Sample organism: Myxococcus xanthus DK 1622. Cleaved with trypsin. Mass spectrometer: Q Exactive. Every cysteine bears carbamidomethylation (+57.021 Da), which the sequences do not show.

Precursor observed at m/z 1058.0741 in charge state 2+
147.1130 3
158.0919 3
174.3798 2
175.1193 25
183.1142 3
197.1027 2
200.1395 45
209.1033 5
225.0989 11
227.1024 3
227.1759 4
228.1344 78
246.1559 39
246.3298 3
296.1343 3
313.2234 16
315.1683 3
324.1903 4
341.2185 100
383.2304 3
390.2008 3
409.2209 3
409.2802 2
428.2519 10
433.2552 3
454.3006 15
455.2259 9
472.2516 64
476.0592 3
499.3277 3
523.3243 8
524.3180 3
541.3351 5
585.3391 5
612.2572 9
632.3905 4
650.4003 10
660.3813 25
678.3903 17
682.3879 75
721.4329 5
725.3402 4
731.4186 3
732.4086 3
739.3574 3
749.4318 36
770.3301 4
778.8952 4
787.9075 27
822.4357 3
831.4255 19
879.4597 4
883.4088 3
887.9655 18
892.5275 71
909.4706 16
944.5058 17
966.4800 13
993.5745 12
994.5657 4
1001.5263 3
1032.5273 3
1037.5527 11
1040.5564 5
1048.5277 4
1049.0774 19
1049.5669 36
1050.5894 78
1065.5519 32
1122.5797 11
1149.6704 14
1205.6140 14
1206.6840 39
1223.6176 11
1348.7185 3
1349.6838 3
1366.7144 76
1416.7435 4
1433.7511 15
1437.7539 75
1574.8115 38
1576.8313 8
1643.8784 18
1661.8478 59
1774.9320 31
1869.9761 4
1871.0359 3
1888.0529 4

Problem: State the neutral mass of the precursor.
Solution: Taking the proton mass 1.00728 off the m/z and then multiplying by 2 gives 2114.134 Da.

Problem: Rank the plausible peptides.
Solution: NLILSHACGVGTPLPLPEAR
Confidence: 99%
Next best: none

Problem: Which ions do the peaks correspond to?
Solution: 158.0919 = y1-NH3, 175.1193 = y1, 197.1027 = int(SH-CO), 200.1395 = a2, 209.1033 = int(HA), 225.0989 = int(SH), 227.1024 = int(PE), 227.1759 = int(LI), 228.1344 = b2, 246.1559 = y2, 296.1343 = int(SHA), 313.2234 = a3, 315.1683 = int(GVGT), 324.1903 = b3-NH3, 341.2185 = b3, 409.2209 = int(LSHA), 454.3006 = b4, 455.2259 = y4-NH3, 472.2516 = y4, 523.3243 = b5-H2O, 541.3351 = b5, 585.3391 = y5, 650.4003 = a6, 660.3813 = b6-H2O, 678.3903 = b6, 682.3879 = y6, 721.4329 = a7, 731.4186 = b7-H2O, 732.4086 = b7-NH3, 749.4318 = b7, 778.8952 = y15-H2O 2+, 787.9075 = y15 2+, 831.4255 = y16 2+, 879.4597 = y17-NH3 2+, 887.9655 = y17 2+, 892.5275 = y8, 909.4706 = b8, 944.5058 = y18 2+, 966.4800 = b9, 993.5745 = y9, 1037.5527 = a10, 1048.5277 = b10-NH3, 1049.0774 = p-H2O 2+, 1049.5669 = p-NH3 2+, 1050.5894 = y10, 1065.5519 = b10, 1122.5797 = b11, 1149.6704 = y11, 1205.6140 = b12-H2O, 1206.6840 = y12, 1223.6176 = b12, 1348.7185 = y13-H2O, 1349.6838 = y13-NH3, 1366.7144 = y13, 1416.7435 = b14-NH3, 1433.7511 = b14, 1437.7539 = y14, 1574.8115 = y15, 1643.8784 = b16, 1661.8478 = y16, 1774.9320 = y17, 1869.9761 = b18

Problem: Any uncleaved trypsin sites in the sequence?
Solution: Missed sites: 0.

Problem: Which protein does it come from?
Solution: Histidine ammonia-lyase (hutH, Q1D6R1), residues 81 to 100.

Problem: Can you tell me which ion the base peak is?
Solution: Peak at m/z 341.2185, assigned b3: the first 3 residues (NLI), charge 1+.

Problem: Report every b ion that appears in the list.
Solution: b2, b3, b4, b5, b6, b7, b8, b9, b10, b11, b12, b14, b16 and b18.